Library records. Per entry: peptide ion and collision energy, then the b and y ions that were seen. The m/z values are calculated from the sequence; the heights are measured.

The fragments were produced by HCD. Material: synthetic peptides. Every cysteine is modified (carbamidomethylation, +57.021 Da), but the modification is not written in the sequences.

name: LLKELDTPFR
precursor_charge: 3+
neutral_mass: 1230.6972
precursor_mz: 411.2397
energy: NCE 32
m/z (Th)	Intensity	annotation
175.12	34	y1
210.12	28	y3^2
227.18	6	b2
260.65	2	y4^2
322.19	31	y2
355.27	2	b3
356.72	1	b6^2
419.24	100	y3
484.31	12	b4
503.27	12	y8^2
520.29	34	y4
559.81	3	y9^2
597.40	3	b5
635.31	12	y5
712.42	8	b6
748.40	15	y6
877.44	28	y7

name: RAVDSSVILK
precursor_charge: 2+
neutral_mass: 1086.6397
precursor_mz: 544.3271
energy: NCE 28
m/z (Th)	Intensity	annotation
147.11	39	y1
260.20	48	y2
358.19	8	b7^2
373.28	12	y3
414.73	8	b8^2
442.24	18	b4
616.30	14	b6
646.41	11	y6
715.37	82	b7
828.46	100	b8
931.55	2	y9
941.54	47	b9

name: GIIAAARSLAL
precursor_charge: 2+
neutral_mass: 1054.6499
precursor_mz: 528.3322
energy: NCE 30
m/z (Th)	Intensity	annotation
132.10	15	y1
171.11	20	b2
203.14	18	y2
284.20	33	b3
355.23	10	b4
426.27	3	b5
443.28	7	y9^2
559.36	9	y5
630.39	28	y6
653.41	5	b7
701.43	73	y7
740.44	9	b8
772.47	100	y8
853.53	20	b9
885.55	29	y9
924.56	16	b10

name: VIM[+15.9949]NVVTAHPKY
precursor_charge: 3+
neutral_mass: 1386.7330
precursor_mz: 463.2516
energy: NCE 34
m/z (Th)	Intensity	annotation
182.08	22	y1
213.16	34	b2
272.65	6	y4^2
308.17	2	y5^2
310.18	20	y2
358.69	7	y6^2
360.20	20	b3
407.23	100	y3
408.22	22	y7^2
457.76	3	y8^2
474.24	23	b4
514.78	3	y9^2
544.29	16	y4
573.31	13	b5
588.30	12	y10^2
615.32	12	y5
644.84	2	y11^2
716.37	54	y6
815.44	55	y7
914.51	15	y8
1028.55	12	y9

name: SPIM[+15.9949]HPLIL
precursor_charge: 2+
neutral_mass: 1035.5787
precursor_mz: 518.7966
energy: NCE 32
m/z (Th)	Intensity	annotation
132.10	46	y1
185.09	27	b2
245.19	57	y2
298.18	6	b3
340.17	21	b6^2
396.71	56	b7^2
453.25	13	b8^2
455.32	8	y4
475.28	16	y8^2
582.27	84	b5
679.32	11	b6
739.42	9	y6
792.41	100	b7
852.50	17	y7
905.49	17	b8

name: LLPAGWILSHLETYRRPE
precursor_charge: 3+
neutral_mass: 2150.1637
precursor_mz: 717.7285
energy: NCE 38
m/z (Th)	Intensity	annotation
148.06	5	y1
227.18	13	b2
245.11	11	y2
324.23	1	b3
401.21	5	y3
411.22	4	y6^2
532.28	3	y8^2
557.32	2	y4
600.81	12	y9^2
638.37	4	b6
644.33	29	y10^2
700.87	57	y11^2
720.38	2	y5
757.41	65	y12^2
821.43	6	y6
850.45	24	y13^2
878.96	100	y14^2
914.48	91	y15^2
950.47	3	y7
963.01	85	y16^2
1063.55	3	y8
1200.61	2	y9
1287.64	3	y10
1400.73	2	y11

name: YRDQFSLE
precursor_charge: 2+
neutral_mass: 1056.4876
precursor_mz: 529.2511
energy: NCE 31
m/z (Th)	Intensity	annotation
148.06	82	y1
261.14	37	y2
320.17	5	b2
355.67	2	b5^2
399.18	11	b6^2
435.20	12	b3
563.26	26	b4
710.33	30	b5
797.36	100	b6
910.44	46	b7

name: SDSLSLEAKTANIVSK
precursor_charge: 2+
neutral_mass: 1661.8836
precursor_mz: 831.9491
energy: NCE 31
m/z (Th)	Intensity	annotation
147.11	29	y1
203.07	18	b2
234.14	100	y2
290.10	57	b3
333.21	43	y3
403.18	14	b4
490.21	14	b5
560.34	7	y5
587.35	14	y11^2
603.30	7	b6
609.30	14	b12^2
630.86	46	y12^2
631.38	25	y6
665.85	7	b13^2
687.40	25	y13^2
730.92	54	y14^2
732.43	36	y7
803.38	7	b8
860.52	39	y8
931.56	64	y9
1032.52	11	b10
1060.60	68	y10
1103.56	7	b11
1173.68	36	y11
1217.60	25	b12
1260.72	50	y12
1330.68	25	b13
1429.75	14	b14

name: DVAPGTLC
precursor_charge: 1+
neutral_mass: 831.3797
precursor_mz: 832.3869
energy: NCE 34
m/z (Th)	Intensity	annotation
179.05	32	y1
215.10	12	b2
286.14	6	b3
292.13	23	y2
393.18	4	y3
450.20	2	y4
541.26	2	b6
547.25	100	y5
618.29	11	y6

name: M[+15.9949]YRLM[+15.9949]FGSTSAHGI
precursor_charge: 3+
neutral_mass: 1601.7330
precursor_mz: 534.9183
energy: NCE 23
m/z (Th)	Intensity	annotation
132.10	3	y1
189.12	6	y2
290.65	3	b4^2
293.15	9	y6^2
311.11	3	b2
326.18	12	y3
336.67	9	y7^2
364.17	100	b5^2
365.18	6	y8^2
397.22	6	y4
437.70	36	b6^2
438.71	18	y9^2
466.21	73	b7^2
467.21	12	b3
484.25	30	y5
509.73	24	b8^2
512.23	6	y10^2
560.25	3	b9^2
568.77	6	y11^2
580.29	15	b4
585.30	42	y6
646.82	18	y12^2
672.33	64	y7
707.82	6	b12^2
727.33	30	b5
728.36	27	y13^2
729.35	48	y8
874.40	9	b6
876.42	36	y9
931.42	9	b7

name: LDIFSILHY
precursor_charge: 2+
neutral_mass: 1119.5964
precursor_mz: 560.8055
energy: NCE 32
m/z (Th)	Intensity	annotation
182.08	3	y1
229.12	4	b2
319.14	100	y2
342.20	24	b3
390.21	1	y6^2
432.22	39	y3
489.27	2	b4
545.31	8	y4
576.30	12	b5
632.34	24	y5
689.39	2	b6
779.41	31	y6
1007.52	22	y8

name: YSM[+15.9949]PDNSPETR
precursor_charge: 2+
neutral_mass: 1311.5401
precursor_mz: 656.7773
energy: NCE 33
m/z (Th)	Intensity	annotation
175.12	2	y1
251.10	3	b2
276.17	10	y2
398.14	7	b3
458.21	12	y8^2
502.26	11	y4
531.73	8	y9^2
589.29	7	y5
703.34	16	y6
818.36	6	y7
915.42	100	y8
1062.45	3	y9
1149.48	1	y10

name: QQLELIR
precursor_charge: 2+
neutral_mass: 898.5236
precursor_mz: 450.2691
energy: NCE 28
m/z (Th)	Intensity	annotation
175.12	35	y1
257.12	10	b2
288.20	36	y2
322.21	11	y5^2
370.21	2	b3
401.29	71	y3
530.33	83	y4
643.41	100	y5
771.47	7	y6